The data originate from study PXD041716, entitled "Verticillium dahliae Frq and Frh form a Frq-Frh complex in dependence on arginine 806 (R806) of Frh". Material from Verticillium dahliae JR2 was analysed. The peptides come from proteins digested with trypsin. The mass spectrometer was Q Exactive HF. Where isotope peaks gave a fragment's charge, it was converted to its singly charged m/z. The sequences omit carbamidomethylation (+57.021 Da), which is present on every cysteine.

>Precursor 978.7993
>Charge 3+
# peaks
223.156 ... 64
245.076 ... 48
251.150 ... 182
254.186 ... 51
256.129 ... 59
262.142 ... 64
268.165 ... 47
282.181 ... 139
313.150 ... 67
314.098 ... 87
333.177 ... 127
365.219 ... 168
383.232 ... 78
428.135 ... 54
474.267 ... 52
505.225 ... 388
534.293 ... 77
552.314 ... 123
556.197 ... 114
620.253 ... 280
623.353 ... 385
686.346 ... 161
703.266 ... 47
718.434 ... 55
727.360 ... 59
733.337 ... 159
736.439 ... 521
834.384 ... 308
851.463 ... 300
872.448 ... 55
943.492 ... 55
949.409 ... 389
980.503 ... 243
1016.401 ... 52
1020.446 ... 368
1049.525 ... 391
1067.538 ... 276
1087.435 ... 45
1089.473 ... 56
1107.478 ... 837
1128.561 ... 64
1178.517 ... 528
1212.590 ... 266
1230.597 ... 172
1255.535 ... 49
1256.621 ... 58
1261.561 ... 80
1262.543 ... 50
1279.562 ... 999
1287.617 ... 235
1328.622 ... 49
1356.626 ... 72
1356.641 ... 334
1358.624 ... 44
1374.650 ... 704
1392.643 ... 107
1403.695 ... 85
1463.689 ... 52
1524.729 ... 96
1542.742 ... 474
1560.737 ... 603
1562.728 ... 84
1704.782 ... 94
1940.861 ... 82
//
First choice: HLTSLAIDESYGSPAITASADTLDGDADK
Posterior probability: 99%
Mods: none; Formula: C124H196N32O50; Monoisotopic mass: 2933.3778 Da; Precursor error: -0.6 ppm; Share of listed intensity explained: 85%; Bond coverage: 23 of 28; Order taken from the database: H1-L2, T3-L5, G25-D26, D28-K29
Annotation: [(223.156, "a2"), (245.076, "int(DE)"), (251.150, "b2"), (256.129, "int(SPA)"), (262.142, "y2"), (282.181, "int(PAI)"), (313.150, "int(GSPA)"), (333.177, "y3"), (505.225, "y5"), (552.314, "b5"), (620.253, "y6"), (623.353, "b6"), (733.337, "y7"), (736.439, "b7"), (834.384, "y8"), (851.463, "b8"), (949.409, "y9"), (980.503, "b9"), (1020.446, "y10"), (1049.525, "b10-H2O"), (1067.538, "b10"), (1089.473, "y11-H2O"), (1107.478, "y11"), (1178.517, "y12"), (1212.590, "b11-H2O"), (1230.597, "b11"), (1261.561, "y13-H2O"), (1262.543, "y13-NH3"), (1279.562, "y13"), (1287.617, "b12"), (1356.641, "b13-H2O"), (1374.650, "b13"), (1392.643, "y14"), (1463.689, "y15"), (1524.729, "b15-H2O"), (1542.742, "b15"), (1560.737, "y16"), (1704.782, "y18")]